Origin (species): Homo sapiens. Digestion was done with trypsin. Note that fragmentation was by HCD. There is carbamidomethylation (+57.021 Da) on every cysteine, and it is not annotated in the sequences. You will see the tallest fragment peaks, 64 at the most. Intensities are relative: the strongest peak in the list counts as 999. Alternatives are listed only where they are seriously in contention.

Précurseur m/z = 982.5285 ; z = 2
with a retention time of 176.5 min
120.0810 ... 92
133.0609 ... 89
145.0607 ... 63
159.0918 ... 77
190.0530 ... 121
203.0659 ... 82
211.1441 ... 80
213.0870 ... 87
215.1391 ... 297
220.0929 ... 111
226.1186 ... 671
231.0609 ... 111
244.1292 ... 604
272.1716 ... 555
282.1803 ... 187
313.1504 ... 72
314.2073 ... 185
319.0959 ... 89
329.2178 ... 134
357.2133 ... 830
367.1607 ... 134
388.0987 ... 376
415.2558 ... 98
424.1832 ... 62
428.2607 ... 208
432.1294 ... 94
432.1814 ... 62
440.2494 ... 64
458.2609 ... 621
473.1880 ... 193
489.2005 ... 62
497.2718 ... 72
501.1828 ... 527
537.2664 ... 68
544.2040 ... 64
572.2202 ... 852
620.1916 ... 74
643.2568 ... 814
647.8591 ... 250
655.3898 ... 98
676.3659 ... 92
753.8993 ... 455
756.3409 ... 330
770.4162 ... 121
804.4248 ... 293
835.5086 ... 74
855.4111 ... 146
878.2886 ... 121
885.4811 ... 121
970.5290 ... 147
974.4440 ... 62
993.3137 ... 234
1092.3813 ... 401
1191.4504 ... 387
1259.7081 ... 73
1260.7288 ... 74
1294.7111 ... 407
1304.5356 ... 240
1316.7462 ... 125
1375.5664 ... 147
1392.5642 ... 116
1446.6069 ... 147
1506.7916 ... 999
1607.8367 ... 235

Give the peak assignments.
[(272.17, "y2"), (428.26, "y4"), (655.39, "y6"), (770.42, "y7"), (970.53, "y9"), (1294.71, "y12"), (647.86, "y12^2"), (1506.79, "y14"), (753.90, "y14^2"), (1607.84, "y15"), (804.42, "y15^2"), (145.06, "b1"), (244.13, "b2"), (357.21, "b3"), (458.26, "b4"), (226.12, "b2-H2O"), (440.25, "b4-H2O"), (329.22, "a3"), (213.09, "internal PD"), (215.14, "internal IT"), (314.21, "internal VIT"), (424.18, "internal PDPN"), (537.27, "internal PDPNL")]

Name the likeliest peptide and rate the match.
[+43.0058]-TVITPDPNLSIDQVGVPR (secure, 99%)

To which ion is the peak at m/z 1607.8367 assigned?
m/z 1607.8367 is identified as y15, representing the last 15 residues (TPDPNLSIDQVGVPR), charge 1+.

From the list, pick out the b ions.
b1, b2, b3 and b4.